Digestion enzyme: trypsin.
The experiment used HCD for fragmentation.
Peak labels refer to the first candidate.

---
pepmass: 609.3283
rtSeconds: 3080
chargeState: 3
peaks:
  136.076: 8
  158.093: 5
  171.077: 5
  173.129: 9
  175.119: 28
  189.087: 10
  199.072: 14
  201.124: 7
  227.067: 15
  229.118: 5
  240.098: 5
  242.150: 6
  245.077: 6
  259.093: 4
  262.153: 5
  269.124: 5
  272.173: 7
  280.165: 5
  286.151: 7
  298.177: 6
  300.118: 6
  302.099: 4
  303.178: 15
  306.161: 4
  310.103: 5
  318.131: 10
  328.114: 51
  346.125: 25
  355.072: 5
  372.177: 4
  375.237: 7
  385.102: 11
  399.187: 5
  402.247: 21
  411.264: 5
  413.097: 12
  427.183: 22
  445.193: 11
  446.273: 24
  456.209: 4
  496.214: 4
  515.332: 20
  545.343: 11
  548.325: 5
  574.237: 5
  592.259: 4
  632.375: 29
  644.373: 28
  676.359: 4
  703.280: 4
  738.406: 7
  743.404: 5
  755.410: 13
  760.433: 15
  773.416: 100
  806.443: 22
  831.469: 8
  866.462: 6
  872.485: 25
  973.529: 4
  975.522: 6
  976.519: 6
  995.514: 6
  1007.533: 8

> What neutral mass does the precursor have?
Multiplying (m/z − 1.00728) by 3 gives a neutral mass of 1824.963 Da.

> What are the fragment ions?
{"175.119": "y1", "262.153": "y2", "375.237": "y3", "446.273": "y4", "545.343": "y5", "632.375": "y6", "760.433": "y7", "831.469": "y8", "298.177": "b3", "411.264": "b4", "738.406": "b7", "866.462": "b8", "995.514": "b9", "158.093": "y1-NH3", "743.404": "y7-NH3", "280.165": "b3-H2O", "456.209": "internal PTEQ"}

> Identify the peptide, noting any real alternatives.
IPSLPTEQEAQSVALSR (firm, 99%)

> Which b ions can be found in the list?
b3, b4, b7, b8 and b9.

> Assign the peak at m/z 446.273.
At m/z 446.273: y4, corresponding to the last 4 residues (ALSR), charge 1+.

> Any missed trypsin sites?
There are none.

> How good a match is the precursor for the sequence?
The error is +2.7 ppm relative to the theoretical m/z of 609.3267.